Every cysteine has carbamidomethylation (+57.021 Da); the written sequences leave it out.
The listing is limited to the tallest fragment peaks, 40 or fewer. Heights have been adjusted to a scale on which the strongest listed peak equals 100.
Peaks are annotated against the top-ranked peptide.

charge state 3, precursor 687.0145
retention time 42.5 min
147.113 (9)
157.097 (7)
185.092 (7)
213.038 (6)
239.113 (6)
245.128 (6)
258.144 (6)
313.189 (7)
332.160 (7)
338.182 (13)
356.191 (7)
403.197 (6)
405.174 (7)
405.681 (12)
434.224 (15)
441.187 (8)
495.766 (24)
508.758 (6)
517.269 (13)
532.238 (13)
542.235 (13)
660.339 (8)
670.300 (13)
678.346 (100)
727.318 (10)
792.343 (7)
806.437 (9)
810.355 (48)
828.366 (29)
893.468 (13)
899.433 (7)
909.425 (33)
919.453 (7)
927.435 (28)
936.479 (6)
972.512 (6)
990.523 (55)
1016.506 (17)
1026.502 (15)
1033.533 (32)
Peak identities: y1 = 147.113 | y4 = 434.224 | y6 = 678.346 | y8 = 936.479 | y9 = 1033.533 | y9(2+) = 517.269 | b4 = 441.187 | b5 = 542.235 | b6 = 670.300 | b7 = 727.318 | b8 = 828.366 | b9 = 927.435 | b10 = 1026.502 | y2-18 = 258.144 | y6-18 = 660.339 | y8-17 = 919.453 | y9-17 = 1016.506 | y9-17(2+) = 508.758 | b8-18 = 810.355 | b8-18(2+) = 405.681 | b9-18 = 909.425 | internal PS-28 = 157.097 | internal PS = 185.092 | internal TH = 239.113 | internal PF = 245.128 | internal PFS = 332.160 | internal PSK[Carbamyl]-18 = 338.182 | internal PSK[Carbamyl] = 356.191 | internal PFSA = 403.197 | internal PFSAE = 532.238
Hits:
#1 MATHTQGTVVPSK[Carbamyl]PFSAEK (90%)
Mods: carbamylation on K13
Formula: C89H143N25O29S
Share of listed intensity explained: 78%
Bonds covered: 11 of 18
Neutral mass: 2058.022 Da

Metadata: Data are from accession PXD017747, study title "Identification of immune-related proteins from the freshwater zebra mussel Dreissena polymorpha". The sample was obtained from Dreissena polymorpha. Digestion of the proteins employed trypsin. Run on Q Exactive HF.